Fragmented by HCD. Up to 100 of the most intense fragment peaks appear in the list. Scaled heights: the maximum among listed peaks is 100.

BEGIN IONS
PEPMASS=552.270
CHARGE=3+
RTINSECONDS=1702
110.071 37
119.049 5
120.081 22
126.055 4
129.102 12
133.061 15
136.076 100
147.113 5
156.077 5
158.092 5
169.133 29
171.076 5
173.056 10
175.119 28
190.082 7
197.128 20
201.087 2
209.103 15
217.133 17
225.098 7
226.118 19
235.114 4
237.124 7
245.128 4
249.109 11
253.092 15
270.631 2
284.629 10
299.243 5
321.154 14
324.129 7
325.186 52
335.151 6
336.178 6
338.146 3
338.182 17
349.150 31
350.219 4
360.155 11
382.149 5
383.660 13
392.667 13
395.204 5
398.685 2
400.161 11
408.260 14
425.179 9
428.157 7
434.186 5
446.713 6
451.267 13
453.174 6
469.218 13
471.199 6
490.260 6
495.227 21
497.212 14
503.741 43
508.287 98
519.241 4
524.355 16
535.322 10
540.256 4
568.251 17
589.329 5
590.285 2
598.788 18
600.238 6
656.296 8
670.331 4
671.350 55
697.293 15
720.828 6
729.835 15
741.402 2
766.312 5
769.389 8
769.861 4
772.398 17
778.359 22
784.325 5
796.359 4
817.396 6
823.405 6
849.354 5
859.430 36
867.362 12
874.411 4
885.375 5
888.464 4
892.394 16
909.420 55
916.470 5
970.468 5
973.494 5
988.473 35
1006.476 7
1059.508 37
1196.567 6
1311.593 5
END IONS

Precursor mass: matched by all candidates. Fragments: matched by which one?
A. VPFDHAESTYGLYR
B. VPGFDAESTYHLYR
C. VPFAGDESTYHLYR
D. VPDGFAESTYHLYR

Answer: A
b and y ions that find a matching peak: 19 for A, 6 for B, 8 for C and 6 for D.

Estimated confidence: good, 90%
What each peak is: 110.071 = immonium H | 120.081 = immonium F | 136.076 = immonium Y | 158.092 = y_1-17 | 169.133 = a_2 | 175.119 = y_1 | 197.128 = b_2 | 201.087 = internal AE | 209.103 = internal HA | 217.133 = internal PF-28 | 225.098 = internal DH-28 | 245.128 = internal PF | 253.092 = internal DH | 321.154 = y_2-17 | 324.129 = internal DHA | 336.178 = y_5^2+ | 338.146 = internal HAE | 338.182 = y_2 | 360.155 = internal PFD | 398.685 = b_7^2+ | 400.161 = internal FDH | 425.179 = internal HAES | 451.267 = y_3 | 453.174 = internal DHAE | 471.199 = internal FDHA | 497.212 = internal PFDH | 508.287 = y_4 | 519.241 = y_13^3+ | 568.251 = internal PFDHA | 598.788 = y_10^2+ | 656.296 = y_11^2+ | 671.350 = y_5 | 697.293 = internal PFDHAE | 720.828 = y_12-18^2+ | 729.835 = y_12^2+ | 772.398 = y_6 | 778.359 = y_13^2+ | 796.359 = b_7 | 859.430 = y_7 | 970.468 = y_8-18 | 988.473 = y_8 | 1059.508 = y_9 | 1196.567 = y_10 | 1311.593 = y_11